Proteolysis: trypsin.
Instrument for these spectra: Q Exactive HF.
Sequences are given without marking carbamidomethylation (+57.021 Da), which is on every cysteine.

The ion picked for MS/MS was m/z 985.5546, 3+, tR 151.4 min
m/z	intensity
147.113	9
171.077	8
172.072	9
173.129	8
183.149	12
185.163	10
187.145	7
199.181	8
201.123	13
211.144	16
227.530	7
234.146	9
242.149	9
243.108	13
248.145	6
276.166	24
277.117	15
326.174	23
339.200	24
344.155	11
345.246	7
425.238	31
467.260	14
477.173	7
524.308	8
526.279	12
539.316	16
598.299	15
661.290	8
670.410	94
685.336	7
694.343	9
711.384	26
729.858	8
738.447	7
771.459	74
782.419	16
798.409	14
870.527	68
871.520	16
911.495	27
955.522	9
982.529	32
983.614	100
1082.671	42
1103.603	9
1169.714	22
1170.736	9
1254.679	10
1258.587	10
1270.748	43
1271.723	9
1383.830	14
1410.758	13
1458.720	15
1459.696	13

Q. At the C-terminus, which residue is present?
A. K, that is, lysine.

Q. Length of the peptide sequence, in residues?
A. It has 28 residues.

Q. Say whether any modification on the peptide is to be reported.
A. Modifications to report: none.

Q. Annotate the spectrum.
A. 147.11 (y1 +K), 345.25 (y3 +VV), 173.13 (y3(2+)), 670.41 (y6 +PLD), 771.46 (y7 +T), 870.53 (y8 +V), 983.61 (y9 +I), 1082.67 (y10 +V), 1169.71 (y11 +S), 1270.75 (y12 +T), 1383.83 (y13 +L), 201.12 (b2 +VT), 539.32 (b5 +PLQ), 798.41 (b7 +QM), 911.50 (b8 +L), 982.53 (b9 +A), 1458.72 (b14), 183.15 (internal-PL-28), 211.14 (internal-PL), 242.15 (internal-LQ), 339.20 (internal-PLQ), 425.24 (internal-PLDV), 467.26 (internal-PLQQ), 524.31 (internal-PLDVV), 598.30 (internal-PLQQM), 711.38 (internal-PLQQML)

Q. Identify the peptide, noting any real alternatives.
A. VTPLQQMLASCTGAILTSVIVTPLDVVK (prob. 0.90)

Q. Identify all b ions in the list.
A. b2, b5, b7, b8, b9 and b14.